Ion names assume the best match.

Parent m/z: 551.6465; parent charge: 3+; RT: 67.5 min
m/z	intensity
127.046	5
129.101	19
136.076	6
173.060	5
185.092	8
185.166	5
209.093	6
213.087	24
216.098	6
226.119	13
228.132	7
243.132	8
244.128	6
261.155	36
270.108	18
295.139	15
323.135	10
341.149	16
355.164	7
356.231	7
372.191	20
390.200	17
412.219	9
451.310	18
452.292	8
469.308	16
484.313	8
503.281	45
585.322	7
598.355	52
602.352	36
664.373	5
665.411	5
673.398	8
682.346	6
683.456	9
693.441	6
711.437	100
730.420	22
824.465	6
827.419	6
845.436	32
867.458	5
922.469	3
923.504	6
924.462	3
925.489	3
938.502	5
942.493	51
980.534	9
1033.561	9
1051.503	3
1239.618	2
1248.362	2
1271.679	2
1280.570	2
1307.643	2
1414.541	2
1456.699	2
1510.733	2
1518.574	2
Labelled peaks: 261.155 = y(2)+, 390.200 = y(3)+, 503.281 = y(4)+, 602.352 = y(5)+, 673.398 = y(6)+, 730.420 = y(7)+, 845.436 = y(8)+, 942.493 = y(9)+, 228.132 = b(3)+, 356.231 = b(4)+, 469.308 = b(5)+, 598.355 = b(6)+, 711.437 = b(7)+, 923.504 = b(9)+, 980.534 = b(10)+, 129.101 = y(1)-H2O+, 244.128 = y(2)-NH3+, 372.191 = y(3)-H2O+, 585.322 = y(5)-NH3+, 827.419 = y(8)-H2O+, 924.462 = y(9)-H2O+, 451.310 = b(5)-H2O+, 452.292 = b(5)-NH3+, 693.441 = b(7)-H2O+, 1033.561 = b(11)-H2O+, 185.092 = internal PD-CO, 213.087 = internal PD, 243.132 = internal LE, 270.108 = internal PDG, 484.313 = internal KLEI
Potential peptides:
* AGVKLEIPDGAVLENK [high, 99%]
Mods: none; Calculated monoisotopic mass: 1651.9145 Da; Mass error: +1.9 ppm; Intensity explained: 79%; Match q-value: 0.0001; Observed mass: 1651.918 Da; Order not fixed by the main ion series: A1-V3, N15-K16

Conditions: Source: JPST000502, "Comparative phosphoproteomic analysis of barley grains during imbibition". Sample details: organism: Hordeum vulgare; strain: Golden Promise; material: embryo; extract: phosphopeptide enrichment (HAMMOC, titania). Digest: trypsin. Acquisition instrument: TripleTOF 5600.